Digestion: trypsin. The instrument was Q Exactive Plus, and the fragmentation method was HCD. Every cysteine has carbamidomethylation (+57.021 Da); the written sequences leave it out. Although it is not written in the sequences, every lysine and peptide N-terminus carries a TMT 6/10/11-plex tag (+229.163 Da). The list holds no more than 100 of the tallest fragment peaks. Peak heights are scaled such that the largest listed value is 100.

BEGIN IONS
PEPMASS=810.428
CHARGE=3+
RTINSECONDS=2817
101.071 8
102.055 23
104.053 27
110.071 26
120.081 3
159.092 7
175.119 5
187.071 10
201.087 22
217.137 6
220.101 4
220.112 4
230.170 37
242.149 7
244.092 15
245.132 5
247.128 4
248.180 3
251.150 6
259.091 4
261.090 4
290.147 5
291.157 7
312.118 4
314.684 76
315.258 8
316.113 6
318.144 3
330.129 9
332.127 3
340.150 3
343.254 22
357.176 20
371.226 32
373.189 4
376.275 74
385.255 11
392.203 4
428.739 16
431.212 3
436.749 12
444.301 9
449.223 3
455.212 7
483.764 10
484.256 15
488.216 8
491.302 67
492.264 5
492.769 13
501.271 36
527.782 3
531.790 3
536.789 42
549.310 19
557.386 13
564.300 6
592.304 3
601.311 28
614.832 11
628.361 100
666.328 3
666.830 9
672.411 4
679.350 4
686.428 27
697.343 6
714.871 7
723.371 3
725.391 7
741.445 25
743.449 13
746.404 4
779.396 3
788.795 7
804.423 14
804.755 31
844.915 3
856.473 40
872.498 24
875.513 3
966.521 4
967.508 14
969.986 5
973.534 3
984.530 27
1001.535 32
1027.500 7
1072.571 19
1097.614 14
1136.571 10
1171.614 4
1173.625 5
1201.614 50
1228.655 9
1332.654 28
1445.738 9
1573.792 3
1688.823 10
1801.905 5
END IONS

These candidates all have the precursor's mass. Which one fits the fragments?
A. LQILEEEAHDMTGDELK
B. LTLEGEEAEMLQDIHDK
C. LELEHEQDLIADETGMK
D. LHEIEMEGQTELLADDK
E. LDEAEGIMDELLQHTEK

B. Matches (b and y ions) = 3 for A, 33 for B, 4 for C, 5 for D and 3 for E.

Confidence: 99%
Explained peaks: 101.071 (immonium Q); 102.055 (immonium E); 104.053 (immonium M); 110.071 (immonium H); 187.071 (internal EG); 201.087 (internal EA); 217.137 (internal ML-CO); 230.170 (whole tag); 242.149 (internal LQ); 244.092 (internal QD); 245.132 (internal ML); 251.150 (internal IH); 259.091 (internal EE); 261.090 (internal EM); 312.118 (internal EEA-H2O); 314.684 (y3^2); 315.258 (a1); 316.113 (internal EGE); 330.129 (internal EEA); 332.127 (internal AEM); 343.254 (b1); 357.176 (internal LQD); 371.226 (y4^2); 373.189 (internal MLQ); 376.275 (y1); 428.739 (y5^2); 444.301 (b2); 483.764 (y6-H2O^2); 484.256 (y6-NH3^2); 488.216 (internal MLQD); 491.302 (y2); 492.769 (y6^2); 549.310 (y7^2); 557.386 (b3); 614.832 (y8^2); 628.361 (y3); 679.350 (y9^2); 686.428 (b4); 714.871 (y10^2); 741.445 (y4); 743.449 (b5); 779.396 (y11^2); 804.423 (precursor-H2O^3); 804.755 (precursor-NH3^3); 856.473 (y5); 872.498 (b6); 966.521 (y6-H2O); 967.508 (y6-NH3); 969.986 (b15^2); 973.534 (a7); 984.530 (y6); 1001.535 (b7); 1027.500 (b16^2); 1072.571 (b8); 1097.614 (y7); 1173.625 (a9); 1201.614 (b9); 1228.655 (y8); 1332.654 (b10); 1445.738 (b11); 1573.792 (b12); 1688.823 (b13); 1801.905 (b14)